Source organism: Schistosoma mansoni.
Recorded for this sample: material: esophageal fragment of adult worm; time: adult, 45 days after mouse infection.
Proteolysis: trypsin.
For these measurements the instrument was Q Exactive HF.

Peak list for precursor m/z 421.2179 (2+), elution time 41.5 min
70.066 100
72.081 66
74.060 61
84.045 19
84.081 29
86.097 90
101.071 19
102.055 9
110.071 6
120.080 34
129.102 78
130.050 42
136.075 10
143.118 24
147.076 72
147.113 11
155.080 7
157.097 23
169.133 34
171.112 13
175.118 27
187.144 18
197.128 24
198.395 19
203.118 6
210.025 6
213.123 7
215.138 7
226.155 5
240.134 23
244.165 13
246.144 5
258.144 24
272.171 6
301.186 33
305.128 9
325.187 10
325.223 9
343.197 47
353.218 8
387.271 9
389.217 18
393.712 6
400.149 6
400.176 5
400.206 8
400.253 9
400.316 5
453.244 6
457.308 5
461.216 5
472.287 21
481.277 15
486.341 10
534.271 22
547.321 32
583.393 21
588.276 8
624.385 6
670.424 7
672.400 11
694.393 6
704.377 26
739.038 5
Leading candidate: M[Oxidation]FFVGPK
Assignment confidence: confident
Could also be: n/a
Chemical formula: C41H60N8O9S
Calculated monoisotopic mass: 840.4204 Da
Mass error: +1.0 ppm
Bonds covered: 6 of 6
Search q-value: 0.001
Order taken from the database: none
Fragment annotation:
- 70.066: Imm-P
- 129.102: y1-H2O
- 72.081: Imm-V
- 120.080: Imm-F
- 301.186: y3
- 547.321: y5
- 84.081: Imm-K-NH3
- 534.271: b5-CH4SO
- 389.217: p-CH4SO 2+
- 244.165: y2
- 147.113: y1
- 400.253: y4
- 694.393: y6
- 226.155: y2-H2O